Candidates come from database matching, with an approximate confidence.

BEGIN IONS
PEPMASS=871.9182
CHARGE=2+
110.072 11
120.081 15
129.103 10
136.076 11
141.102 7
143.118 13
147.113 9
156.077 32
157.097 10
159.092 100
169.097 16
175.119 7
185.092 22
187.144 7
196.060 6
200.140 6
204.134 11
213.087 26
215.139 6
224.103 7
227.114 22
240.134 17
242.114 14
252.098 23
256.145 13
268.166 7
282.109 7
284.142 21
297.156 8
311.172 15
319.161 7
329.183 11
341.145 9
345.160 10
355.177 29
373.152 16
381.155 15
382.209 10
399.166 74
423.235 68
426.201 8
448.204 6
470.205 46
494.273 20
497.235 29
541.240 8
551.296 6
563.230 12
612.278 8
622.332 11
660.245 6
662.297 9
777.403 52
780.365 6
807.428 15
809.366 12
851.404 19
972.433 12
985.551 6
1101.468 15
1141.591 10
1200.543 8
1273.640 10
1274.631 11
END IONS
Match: DPWAPAAAADPWAPVAH [0.99]
Mods: none; Theoretical neutral mass: 1741.8213 Da; Mass error: +0.3 ppm; Share of listed intensity explained: 66%; Bonds covered: 10 of 16; Species: Spodoptera frugiperda; Precursor neutral mass: 1741.822 Da; Specificity: one end was not made by the enzyme
Labelled peaks: 156.077 is y1 +H, 227.114 is y2 +A, 423.235 is y4 +PV, 494.273 is y5 +A, 777.403 is y7 +PW, 1273.640 is y13, 213.087 is b2 +DP, 399.166 is b3 +W, 470.205 is b4 +A, 780.365 is b8, 851.404 is b9 +A, 381.155 is b3-H2O, 185.092 is a2, 141.102 is internal AP-CO, 169.097 is internal AP, 240.134 is internal APA, 256.145 is internal PW-CO, 268.166 is internal APV, 284.142 is internal PW, 311.172 is internal APAA, 355.177 is internal PWA, 382.209 is internal PAAAA, 497.235 is internal PAAAAD, 551.296 is internal PWAPV, 622.332 is internal PWAPVA, 110.072 is imm(H), 159.092 is imm(W)

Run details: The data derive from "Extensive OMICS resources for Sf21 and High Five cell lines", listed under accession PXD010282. Species listed for the study: Spodoptera frugiperda and Trichoplusia ni. The peptides come from proteins digested with trypsin. Multiply charged fragments may be listed at their singly charged m/z, since the data were charge-deconvoluted.